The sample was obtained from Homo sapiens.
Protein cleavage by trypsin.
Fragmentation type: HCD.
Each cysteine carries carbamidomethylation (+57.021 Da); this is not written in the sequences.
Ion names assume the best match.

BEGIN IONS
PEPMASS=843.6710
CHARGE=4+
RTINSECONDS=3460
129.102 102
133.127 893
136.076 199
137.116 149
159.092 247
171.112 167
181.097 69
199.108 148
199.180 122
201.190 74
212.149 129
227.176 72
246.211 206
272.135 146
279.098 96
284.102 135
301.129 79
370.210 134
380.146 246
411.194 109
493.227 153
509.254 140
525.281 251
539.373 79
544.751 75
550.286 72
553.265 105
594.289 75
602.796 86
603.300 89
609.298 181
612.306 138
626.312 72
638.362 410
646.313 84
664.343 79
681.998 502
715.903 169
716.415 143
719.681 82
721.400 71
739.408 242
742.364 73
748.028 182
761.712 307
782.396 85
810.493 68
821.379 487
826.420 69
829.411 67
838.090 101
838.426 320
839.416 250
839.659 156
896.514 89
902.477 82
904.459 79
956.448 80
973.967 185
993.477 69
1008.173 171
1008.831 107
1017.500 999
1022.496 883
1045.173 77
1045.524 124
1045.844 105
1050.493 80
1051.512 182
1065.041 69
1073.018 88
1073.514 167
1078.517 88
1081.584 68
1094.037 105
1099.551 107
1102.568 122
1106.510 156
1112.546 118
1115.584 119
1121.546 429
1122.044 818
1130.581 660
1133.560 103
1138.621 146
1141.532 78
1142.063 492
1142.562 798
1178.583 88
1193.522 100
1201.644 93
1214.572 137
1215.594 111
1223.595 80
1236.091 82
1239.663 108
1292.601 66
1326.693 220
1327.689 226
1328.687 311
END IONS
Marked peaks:
ion	m/z
y5	609.298
y7 +PD	821.379
y7++	411.194
y11	1193.522
y12 +V	1292.601
y18++	973.967
y19++ +P	1022.496
y19+++	681.998
y20++ +T	1073.018
y21++ +P	1121.546
y21+++	748.028
b2 +RD	272.135
b5 +PGV	525.281
b6 +I	638.362
b7 +T	739.408
b7++	370.210
b8 +Y	902.477
b9 +D	1017.500
b9++	509.254
b10 +L	1130.581
b12 +PT	1328.687
y10-H2O++	544.751
y21-H2O++	1112.546
b7-H2O	721.400
parent-NH3++++	839.416
int PT-CO	171.112
int PT-H2O	181.097
int PT	199.108
int YD	279.098
int TYD	380.146
int ITYD	493.227
imm(Y)	136.076
y20++ isotope	1073.514
y21++ isotope	1122.044
Possible identities:
1. RDPGVITYDLPTPPGEKKDVSGPMPDSYSPR, 0.99
Chemical formula: C148H231N39O49S; Theoretical neutral mass: 3370.6504 Da; Precursor error: +1.3 ppm; Explained intensity: 49%; Cleavages seen: 14 of 30; Source protein: Valine--tRNA ligase (VARS1, P26640); Organism: Homo sapiens; Residues whose order the peaks leave open: R1-D2, P3-V5, P14-D19, S21-M24, P25-D26, S27-R31